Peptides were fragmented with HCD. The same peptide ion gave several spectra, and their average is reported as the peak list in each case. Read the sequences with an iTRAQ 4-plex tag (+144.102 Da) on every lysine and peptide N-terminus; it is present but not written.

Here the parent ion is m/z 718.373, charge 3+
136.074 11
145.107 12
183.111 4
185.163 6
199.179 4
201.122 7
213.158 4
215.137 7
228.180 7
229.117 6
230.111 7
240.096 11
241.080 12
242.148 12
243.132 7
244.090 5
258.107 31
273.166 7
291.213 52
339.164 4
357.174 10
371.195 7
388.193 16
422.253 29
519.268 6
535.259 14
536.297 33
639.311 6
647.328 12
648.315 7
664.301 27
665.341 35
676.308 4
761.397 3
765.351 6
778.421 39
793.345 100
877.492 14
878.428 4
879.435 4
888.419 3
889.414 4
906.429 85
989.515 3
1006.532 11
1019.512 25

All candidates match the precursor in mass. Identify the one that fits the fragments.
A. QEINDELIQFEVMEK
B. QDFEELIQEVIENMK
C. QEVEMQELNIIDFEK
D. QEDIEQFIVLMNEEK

B, QDFEELIQEVIENMK. b and y ion matches: 2 for A, 14 for B, 3 for C and 3 for D.

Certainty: almost certain, 99%
Marked peaks: {"793.345": "b5", "906.429": "b6", "291.213": "y1", "778.421": "y5", "665.341": "y4", "536.297": "y3", "258.107": "internal QE", "422.253": "y2", "664.301": "b4", "1019.512": "b7", "388.193": "b2", "535.259": "b3", "877.492": "y6", "145.107": "cleaved tag", "647.328": "y4-H2O", "242.148": "internal IQ", "240.096": "internal QE-H2O", "1006.532": "y7", "357.174": "internal QEV", "230.111": "internal QE-CO", "215.137": "internal EL-CO", "243.132": "internal EL", "648.315": "y4-NH3", "201.122": "internal EV-CO", "371.195": "internal IQE", "273.166": "b1", "185.163": "internal VI-CO", "229.117": "internal EV", "765.351": "a5", "519.268": "y3-NH3", "244.090": "internal EN", "879.435": "a6 isotope", "878.428": "a6", "339.164": "internal QEV-H2O", "213.158": "internal VI", "888.419": "b6-H2O", "761.397": "y5-NH3", "989.515": "y7-NH3"}